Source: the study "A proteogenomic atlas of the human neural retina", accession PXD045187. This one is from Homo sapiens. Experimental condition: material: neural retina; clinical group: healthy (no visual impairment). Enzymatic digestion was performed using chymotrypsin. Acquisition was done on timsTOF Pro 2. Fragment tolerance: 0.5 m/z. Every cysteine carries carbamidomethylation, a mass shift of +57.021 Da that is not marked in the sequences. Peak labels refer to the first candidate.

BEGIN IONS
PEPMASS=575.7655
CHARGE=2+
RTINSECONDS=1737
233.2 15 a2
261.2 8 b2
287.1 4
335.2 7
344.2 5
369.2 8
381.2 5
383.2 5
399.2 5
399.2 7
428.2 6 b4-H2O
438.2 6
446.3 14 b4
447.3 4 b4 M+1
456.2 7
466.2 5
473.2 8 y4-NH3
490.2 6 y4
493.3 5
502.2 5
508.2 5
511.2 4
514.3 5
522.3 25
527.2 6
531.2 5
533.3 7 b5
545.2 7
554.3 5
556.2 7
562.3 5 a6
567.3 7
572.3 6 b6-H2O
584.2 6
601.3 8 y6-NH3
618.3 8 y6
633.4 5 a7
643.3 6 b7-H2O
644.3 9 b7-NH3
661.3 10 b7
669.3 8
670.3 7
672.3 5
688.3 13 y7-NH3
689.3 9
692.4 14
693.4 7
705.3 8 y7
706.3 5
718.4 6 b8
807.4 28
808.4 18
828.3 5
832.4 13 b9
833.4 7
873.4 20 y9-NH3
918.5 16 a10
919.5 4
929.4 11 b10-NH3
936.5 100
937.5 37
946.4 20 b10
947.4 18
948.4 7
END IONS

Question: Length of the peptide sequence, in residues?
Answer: Peptide length = 11 residues.

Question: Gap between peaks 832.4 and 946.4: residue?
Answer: The distance between the peaks is 114.0, which fits the residue mass of asparagine (N), 114.0.

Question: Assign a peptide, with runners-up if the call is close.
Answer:
1. IFGQSGAGNNW	0.99